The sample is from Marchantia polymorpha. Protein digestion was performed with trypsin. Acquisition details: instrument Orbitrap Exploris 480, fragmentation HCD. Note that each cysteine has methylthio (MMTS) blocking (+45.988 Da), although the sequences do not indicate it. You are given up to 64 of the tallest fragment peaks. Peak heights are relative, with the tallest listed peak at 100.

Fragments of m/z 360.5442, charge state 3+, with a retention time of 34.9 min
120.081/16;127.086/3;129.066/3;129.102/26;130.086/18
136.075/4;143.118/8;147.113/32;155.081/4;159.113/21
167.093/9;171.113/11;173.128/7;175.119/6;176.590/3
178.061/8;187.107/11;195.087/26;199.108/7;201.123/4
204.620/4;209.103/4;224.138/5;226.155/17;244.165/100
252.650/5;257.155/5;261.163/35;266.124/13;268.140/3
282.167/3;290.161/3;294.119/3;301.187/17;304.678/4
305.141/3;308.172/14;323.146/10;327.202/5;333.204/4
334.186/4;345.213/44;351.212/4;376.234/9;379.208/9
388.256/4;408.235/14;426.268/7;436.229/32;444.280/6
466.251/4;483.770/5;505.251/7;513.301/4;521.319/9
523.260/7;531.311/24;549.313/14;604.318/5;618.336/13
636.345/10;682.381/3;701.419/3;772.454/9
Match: LGHAGLSVTPK
P(correct): 99%
Runners-up: none in contention
Mods: none
Elemental formula: C48H82N14O14
Bond coverage: 10 of 10
Precursor neutral mass: 1078.611 Da
Interpreted peaks: [(129.07, "AG internal"), (129.10, "y1-H2O"), (130.09, "y1-NH3"), (143.12, "a2"), (147.11, "y1"), (159.11, "SV-CO internal"), (167.09, "GH-CO internal"), (171.11, "b2"), (173.13, "LS-CO internal"), (187.11, "SV internal"), (195.09, "GH internal"), (199.11, "TP internal"), (201.12, "LS internal"), (209.10, "HA internal"), (226.16, "y2-H2O"), (244.17, "y2"), (257.16, "y5-H2O^2+"), (266.12, "GHA internal"), (290.16, "b3-H2O"), (308.17, "b3"), (323.15, "GHAG internal"), (327.20, "y3-H2O"), (345.21, "y3"), (351.21, "y7^2+"), (379.21, "b4"), (408.24, "a5"), (426.27, "y4-H2O"), (436.23, "b5"), (444.28, "y4"), (483.77, "y10^2+"), (513.30, "y5-H2O"), (521.32, "a6"), (531.31, "y5"), (549.31, "b6"), (618.34, "b7-H2O"), (636.35, "b7"), (701.42, "y7"), (772.45, "y8")]